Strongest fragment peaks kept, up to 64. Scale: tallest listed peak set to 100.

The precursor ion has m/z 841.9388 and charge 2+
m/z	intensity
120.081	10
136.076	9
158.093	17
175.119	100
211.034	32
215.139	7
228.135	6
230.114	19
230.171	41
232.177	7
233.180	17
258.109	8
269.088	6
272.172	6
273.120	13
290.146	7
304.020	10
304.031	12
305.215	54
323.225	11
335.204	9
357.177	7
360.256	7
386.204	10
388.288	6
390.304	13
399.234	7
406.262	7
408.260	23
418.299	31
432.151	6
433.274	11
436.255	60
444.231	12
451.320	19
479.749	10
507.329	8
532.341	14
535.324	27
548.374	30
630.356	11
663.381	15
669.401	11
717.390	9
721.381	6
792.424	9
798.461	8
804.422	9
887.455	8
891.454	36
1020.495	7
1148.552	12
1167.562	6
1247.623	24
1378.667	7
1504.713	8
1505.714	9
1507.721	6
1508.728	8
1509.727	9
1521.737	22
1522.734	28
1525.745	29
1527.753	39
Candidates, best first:
1. [TMTpro]-MVQESSSGGLLDR, probability 0.99
Mods: a TMTpro tag on the N-terminus
Mass error: +0.0 ppm
Matched intensity: 45%
Bond coverage: 10 of 12
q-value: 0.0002
Residues the ladder does not order: none
Labelled peaks:
- y1-NH3, 158.093
- y1, 175.119
- GGL internal, 228.135
- y2-NH3, 273.120
- y2, 290.146
- whole tag, 305.215
- VQE internal, 357.177
- y3-NH3, 386.204
- a1, 408.260
- b1, 436.255
- a2, 507.329
- b2, 535.324
- y6, 630.356
- b3, 663.381
- y7, 717.390
- b4, 792.424
- y8, 804.422
- y9, 891.454
- y10, 1020.495
- y11, 1148.552
- b9, 1167.562
- y12, 1247.623

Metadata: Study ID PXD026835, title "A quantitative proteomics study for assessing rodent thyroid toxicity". organism=Rattus norvegicus. Cleaved with trypsin. MS/MS on Q Exactive HF, fragmentation by HCD.